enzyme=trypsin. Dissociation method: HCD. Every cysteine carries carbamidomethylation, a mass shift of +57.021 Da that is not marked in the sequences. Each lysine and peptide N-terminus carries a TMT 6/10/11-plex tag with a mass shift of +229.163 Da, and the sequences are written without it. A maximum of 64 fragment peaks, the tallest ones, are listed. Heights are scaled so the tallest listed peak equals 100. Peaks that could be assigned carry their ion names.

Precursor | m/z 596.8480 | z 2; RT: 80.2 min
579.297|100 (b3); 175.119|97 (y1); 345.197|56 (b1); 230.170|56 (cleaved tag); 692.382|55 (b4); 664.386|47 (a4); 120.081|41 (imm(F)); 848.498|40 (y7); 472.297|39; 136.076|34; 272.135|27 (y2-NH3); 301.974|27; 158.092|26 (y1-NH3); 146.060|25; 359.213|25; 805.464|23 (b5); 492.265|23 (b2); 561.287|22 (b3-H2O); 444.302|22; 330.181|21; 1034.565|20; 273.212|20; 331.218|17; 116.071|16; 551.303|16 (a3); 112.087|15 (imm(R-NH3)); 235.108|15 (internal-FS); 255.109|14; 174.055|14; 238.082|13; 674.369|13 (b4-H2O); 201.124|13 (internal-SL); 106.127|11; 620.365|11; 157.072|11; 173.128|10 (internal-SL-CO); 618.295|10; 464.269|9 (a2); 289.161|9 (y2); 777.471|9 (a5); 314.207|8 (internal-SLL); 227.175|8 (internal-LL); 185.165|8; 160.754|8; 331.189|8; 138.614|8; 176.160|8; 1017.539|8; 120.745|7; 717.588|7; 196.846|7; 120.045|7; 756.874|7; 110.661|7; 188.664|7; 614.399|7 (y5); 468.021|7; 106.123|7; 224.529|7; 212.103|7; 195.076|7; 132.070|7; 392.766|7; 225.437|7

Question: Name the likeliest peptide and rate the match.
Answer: DFSLLVNR (prob. 95%)

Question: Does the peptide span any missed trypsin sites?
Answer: Missed cleavages: none.

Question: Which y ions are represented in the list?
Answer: y1, y2, y5 and y7.

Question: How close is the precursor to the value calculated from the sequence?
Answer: The calculated m/z is 596.8480, so the error is 0.0 ppm.

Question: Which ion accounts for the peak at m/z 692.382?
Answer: What appears at m/z 692.382 is b4, namely the first 4 residues (DFSL), charge 1+.